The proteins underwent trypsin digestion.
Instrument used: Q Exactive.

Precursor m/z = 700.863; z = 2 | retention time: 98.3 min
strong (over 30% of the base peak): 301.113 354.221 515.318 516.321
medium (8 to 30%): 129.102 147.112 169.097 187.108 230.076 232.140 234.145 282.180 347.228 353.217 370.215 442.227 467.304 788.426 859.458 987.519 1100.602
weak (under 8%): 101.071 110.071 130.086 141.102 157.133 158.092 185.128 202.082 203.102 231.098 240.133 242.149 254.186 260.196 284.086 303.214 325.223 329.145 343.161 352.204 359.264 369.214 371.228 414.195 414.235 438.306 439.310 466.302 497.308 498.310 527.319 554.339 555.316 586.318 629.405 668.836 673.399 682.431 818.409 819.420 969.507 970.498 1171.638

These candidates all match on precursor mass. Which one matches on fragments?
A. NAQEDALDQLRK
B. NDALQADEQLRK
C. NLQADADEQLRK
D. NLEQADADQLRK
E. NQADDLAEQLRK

Option B. Compare the matched b and y ions: 2 for A, 12 for B, 5 for C, 2 for D and 3 for E.

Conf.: 99%
Annotated peaks: y1 147.112; y2 303.214; y5 673.399; y6 788.426; y7 859.458; y8 987.519; y9 1100.602; y10 1171.638; y10^2+ 586.318; b2 230.076; b3 301.113; b4 414.195; y1-18 129.102; y1-17 130.086; y8-18 969.507; y8-17 970.498; b3-17 284.086; a2 202.082; imm. Q 101.071